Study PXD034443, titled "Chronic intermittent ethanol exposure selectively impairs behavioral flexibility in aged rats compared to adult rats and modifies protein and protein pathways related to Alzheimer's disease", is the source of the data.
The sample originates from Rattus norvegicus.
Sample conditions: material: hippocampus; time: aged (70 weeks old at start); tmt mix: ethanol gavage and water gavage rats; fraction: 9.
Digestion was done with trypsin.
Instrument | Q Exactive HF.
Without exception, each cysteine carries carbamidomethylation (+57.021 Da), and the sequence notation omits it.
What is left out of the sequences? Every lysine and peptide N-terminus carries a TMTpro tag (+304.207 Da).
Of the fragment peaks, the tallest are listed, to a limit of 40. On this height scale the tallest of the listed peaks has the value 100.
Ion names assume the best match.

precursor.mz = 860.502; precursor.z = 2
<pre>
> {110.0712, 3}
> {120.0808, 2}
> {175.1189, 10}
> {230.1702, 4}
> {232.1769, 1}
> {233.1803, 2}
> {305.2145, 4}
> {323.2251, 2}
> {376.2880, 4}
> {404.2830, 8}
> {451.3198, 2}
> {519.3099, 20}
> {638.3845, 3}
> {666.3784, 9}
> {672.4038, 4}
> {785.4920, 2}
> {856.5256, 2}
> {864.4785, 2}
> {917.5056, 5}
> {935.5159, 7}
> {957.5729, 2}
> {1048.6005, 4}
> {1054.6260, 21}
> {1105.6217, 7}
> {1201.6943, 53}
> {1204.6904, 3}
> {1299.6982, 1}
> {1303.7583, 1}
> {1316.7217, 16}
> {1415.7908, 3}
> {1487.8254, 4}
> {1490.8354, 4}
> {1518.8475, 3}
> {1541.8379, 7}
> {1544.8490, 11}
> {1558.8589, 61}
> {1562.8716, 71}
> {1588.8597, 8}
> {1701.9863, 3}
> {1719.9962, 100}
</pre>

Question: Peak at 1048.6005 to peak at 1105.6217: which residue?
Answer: Spacing 57.0212 -> glycine (G), residue mass 57.0215.

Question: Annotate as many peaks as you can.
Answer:
ion	m/z
y1 +R	175.1189
y6	672.4038
y7 +I	785.4920
y8 +A	856.5256
y9 +T	957.5729
y10 +P	1054.6260
y11 +F	1201.6943
y12 +D	1316.7217
b1 +V	404.2830
b2 +D	519.3099
b3 +F	666.3784
b5 +PT	864.4785
b6 +A	935.5159
b7 +I	1048.6005
b8 +G	1105.6217
b9 +V	1204.6904
b10 +V	1303.7583
y12-NH3	1299.6982
b6-H2O	917.5056
a1	376.2880
a3	638.3845
prec	1719.9962
Imm-F	120.0808
cleaved tag	305.2145

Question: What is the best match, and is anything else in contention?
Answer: VDFPTAIGVVLER [0.99]

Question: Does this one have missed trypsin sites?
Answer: Zero.

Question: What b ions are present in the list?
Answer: b1, b2, b3, b5, b6, b7, b8, b9 and b10.

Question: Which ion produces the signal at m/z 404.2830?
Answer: The peak at m/z 404.2830 is assigned to b1, which represents the first residue (V), charge 1+.